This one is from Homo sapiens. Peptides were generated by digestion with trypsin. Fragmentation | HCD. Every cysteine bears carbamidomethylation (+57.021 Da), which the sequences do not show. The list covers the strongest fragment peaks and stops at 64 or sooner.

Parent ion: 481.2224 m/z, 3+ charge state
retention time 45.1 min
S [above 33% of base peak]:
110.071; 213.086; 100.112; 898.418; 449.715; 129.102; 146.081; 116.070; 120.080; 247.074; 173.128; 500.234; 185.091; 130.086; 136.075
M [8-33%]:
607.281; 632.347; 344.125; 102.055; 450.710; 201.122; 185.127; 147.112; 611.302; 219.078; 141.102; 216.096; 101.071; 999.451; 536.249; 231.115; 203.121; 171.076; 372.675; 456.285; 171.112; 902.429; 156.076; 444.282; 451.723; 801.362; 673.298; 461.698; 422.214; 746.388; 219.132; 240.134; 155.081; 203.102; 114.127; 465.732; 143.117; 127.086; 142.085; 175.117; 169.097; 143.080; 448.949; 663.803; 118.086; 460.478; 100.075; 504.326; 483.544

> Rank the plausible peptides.
PN(deam)MVTPGHACTQK (prob. 99%)

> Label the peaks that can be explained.
147.112 = y1, 536.249 = y4, 607.281 = y5, 372.675 = y6++, 801.362 = y7, 898.418 = y8, 449.715 = y8++, 999.451 = y9, 500.234 = y9++, 213.086 = b2, 344.125 = b3, 129.102 = y1-H2O, 130.086 = y1-NH3, 663.803 = y12-H2O++, 185.091 = a2, 101.071 = imm(Q), 110.071 = imm(H)